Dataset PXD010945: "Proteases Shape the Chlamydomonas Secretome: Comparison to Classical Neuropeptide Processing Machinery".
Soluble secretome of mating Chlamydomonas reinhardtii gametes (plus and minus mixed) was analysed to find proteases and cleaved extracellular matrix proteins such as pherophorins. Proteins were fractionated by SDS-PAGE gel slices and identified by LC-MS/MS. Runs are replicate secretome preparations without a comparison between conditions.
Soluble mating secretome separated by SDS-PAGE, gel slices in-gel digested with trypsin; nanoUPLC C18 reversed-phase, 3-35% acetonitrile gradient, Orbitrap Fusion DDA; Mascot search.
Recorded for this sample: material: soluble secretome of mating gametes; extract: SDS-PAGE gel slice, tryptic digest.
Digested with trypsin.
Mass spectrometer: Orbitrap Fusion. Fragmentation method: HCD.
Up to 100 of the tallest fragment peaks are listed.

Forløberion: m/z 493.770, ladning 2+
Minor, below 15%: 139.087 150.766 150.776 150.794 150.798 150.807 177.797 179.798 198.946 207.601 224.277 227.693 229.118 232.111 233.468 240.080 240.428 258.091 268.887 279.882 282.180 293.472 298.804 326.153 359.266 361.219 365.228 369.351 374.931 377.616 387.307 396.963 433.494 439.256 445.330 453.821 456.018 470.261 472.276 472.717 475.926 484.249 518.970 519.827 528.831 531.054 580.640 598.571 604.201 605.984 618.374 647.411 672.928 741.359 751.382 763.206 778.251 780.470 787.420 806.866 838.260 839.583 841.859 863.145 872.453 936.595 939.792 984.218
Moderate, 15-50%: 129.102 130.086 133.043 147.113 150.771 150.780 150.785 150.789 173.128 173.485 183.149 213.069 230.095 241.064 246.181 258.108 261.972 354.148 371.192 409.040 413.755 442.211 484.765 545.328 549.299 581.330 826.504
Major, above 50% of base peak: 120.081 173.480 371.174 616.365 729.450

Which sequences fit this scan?
  C(cam)PIAGELVK [0.99]

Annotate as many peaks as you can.
129.102 y1-H2O, 130.086 y1-NH3, 133.043 a1, 147.113 y1, 230.095 a2, 240.080 b2-H2O, 246.181 y2, 258.091 b2, 258.108 AGE internal, 282.180 PIA internal, 359.266 y3, 365.228 y7 2+, 371.174 b3, 371.192 IAGE internal, 413.755 y8 2+, 442.211 b4, 484.765 prec-H2O 2+, 545.328 y5, 581.330 PIAGEL internal, 616.365 y6, 729.450 y7, 741.359 b7, 826.504 y8

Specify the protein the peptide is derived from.
Lipoyl-binding domain-containing protein (CHLRE_01g037850v5, A0A2K3E776), residues 190 to 198.

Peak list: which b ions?
b2, b3, b4 and b7.

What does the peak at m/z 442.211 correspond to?
What appears at m/z 442.211 is b4, namely the first 4 residues (CPIA), charge 1+.